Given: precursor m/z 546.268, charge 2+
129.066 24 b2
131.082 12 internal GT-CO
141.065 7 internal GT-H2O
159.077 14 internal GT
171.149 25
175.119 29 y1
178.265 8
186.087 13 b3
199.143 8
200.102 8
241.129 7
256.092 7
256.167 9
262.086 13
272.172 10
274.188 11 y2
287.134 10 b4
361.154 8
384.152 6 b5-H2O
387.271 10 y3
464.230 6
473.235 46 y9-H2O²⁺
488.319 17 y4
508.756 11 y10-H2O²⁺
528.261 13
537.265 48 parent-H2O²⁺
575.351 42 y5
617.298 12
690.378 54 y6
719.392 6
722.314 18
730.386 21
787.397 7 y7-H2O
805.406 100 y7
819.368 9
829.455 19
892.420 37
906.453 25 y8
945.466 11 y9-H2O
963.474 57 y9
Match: GAGTDDSTLVR
P(correct): 0.99
Other contenders: none close
Bonds covered: 9 of 10 | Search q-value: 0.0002 | Source protein: Annexin A7 (Anxa7, Q07076) | Protein positions: 406-416 | Residues the ladder does not order: G1-A2

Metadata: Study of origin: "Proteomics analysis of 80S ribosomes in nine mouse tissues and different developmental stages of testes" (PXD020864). Sample species: Mus musculus. Protein digestion was performed with trypsin. Instrument: Orbitrap Fusion Lumos (fragmentation by HCD).